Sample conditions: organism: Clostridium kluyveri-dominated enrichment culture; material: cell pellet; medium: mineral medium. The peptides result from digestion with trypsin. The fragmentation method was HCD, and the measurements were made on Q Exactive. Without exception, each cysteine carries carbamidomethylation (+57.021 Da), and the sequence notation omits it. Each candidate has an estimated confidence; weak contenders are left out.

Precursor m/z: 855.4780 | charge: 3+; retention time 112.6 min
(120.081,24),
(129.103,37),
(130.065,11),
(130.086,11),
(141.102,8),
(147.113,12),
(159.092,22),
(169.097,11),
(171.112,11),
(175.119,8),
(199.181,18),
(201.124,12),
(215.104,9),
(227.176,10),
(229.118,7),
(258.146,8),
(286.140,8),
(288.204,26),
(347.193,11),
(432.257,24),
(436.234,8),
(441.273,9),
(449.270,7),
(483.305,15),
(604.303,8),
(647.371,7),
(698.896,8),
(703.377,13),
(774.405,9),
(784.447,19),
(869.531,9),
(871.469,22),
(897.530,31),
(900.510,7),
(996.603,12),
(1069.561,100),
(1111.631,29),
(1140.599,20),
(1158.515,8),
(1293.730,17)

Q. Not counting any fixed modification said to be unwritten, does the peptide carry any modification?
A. Negative.

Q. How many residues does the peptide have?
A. Residues: 25.

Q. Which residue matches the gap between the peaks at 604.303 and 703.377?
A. The observed gap, 99.074, agrees with the residue mass of valine (V), 99.068.

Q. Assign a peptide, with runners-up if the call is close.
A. RLNVPFGIVDLSLAPTPAVGDSVAR, probability 99%

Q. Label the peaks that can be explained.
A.
- y1, 175.119
- y4, 432.257
- y6, 604.303
- y7, 703.377
- y8, 774.405
- y9, 871.469
- y9(2+), 436.234
- y11, 1069.561
- y12, 1140.599
- b4, 483.305
- b7, 784.447
- b8, 897.530
- b8(2+), 449.270
- b9, 996.603
- b10, 1111.631
- b12-H2O, 1293.730
- b12-H2O(2+), 647.371
- a8, 869.531
- internal-AP-CO, 141.102
- internal-AP, 169.097
- internal-GI, 171.112
- internal-LS, 201.124
- internal-VD, 215.104
- internal-DL, 229.118
- internal-SVA, 258.146
- internal-IVDL, 441.273
- Imm-F, 120.081

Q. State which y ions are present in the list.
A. y1, y4, y6, y7, y8, y9, y11 and y12.